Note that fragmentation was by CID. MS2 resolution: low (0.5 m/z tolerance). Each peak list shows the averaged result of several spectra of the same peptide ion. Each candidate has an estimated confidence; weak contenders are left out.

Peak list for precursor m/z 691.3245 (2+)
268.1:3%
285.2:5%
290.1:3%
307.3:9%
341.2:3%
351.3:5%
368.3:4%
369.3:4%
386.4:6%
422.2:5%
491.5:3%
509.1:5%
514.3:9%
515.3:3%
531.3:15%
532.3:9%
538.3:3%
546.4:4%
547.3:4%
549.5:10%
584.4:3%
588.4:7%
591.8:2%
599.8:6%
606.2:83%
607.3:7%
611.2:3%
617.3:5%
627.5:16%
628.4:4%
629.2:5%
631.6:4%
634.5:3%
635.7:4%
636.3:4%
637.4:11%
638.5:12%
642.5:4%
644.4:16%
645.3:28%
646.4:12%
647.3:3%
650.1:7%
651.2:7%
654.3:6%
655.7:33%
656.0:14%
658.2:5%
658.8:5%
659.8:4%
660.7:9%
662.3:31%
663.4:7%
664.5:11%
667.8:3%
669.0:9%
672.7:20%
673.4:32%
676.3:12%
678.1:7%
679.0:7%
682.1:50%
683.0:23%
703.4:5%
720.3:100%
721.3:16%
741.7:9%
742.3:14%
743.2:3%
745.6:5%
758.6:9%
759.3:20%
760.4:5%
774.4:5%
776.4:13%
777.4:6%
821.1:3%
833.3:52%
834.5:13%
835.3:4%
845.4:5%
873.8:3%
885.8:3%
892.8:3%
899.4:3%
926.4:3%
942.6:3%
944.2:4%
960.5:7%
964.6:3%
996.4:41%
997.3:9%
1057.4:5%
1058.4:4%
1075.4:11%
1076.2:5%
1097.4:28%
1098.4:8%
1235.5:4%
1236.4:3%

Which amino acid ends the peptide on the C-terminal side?
Lysine, i.e. K.

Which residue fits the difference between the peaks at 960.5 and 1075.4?
Spacing 114.9 -> aspartate (D), residue mass 115.0.

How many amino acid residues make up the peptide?
12 amino acid residues.

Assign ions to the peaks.
422.2 [y3]; 509.1 [y4]; 606.2 [y5]; 720.3 [y6]; 833.3 [y7]; 996.4 [y8]; 1097.4 [y9]; 549.5 [y9^2]; 285.2 [b3]; 662.3 [b6]; 776.4 [b7]; 960.5 [b9]; 1075.4 [b10]; 1235.5 [b11]; 290.1 [y2-NH3]; 268.1 [b3-NH3]; 531.3 [b5-H2O]; 645.3 [b6-NH3]; 759.3 [b7-NH3]; 1057.4 [b10-H2O]; 845.4 [a8]; 682.1 [precursor-H2O^2]; 607.3 [y5 iso1]; 646.4 [b6-NH3 iso1]; 663.4 [b6 iso1]; 721.3 [y6 iso1]; 760.4 [b7-NH3 iso1]; 777.4 [b7 iso1]; 997.3 [y8 iso1]; 1098.4 [y9 iso1]; 1236.4 [b11 iso1]

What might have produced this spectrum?
GNLTYLNPSDC(cam)K - high

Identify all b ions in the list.
b3, b6, b7, b9, b10 and b11.

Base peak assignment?
The m/z 720.3 peak is y6, meaning the last 6 residues (NPSDCK), charge 1+.

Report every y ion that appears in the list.
y3, y4, y5, y6, y7, y8 and y9.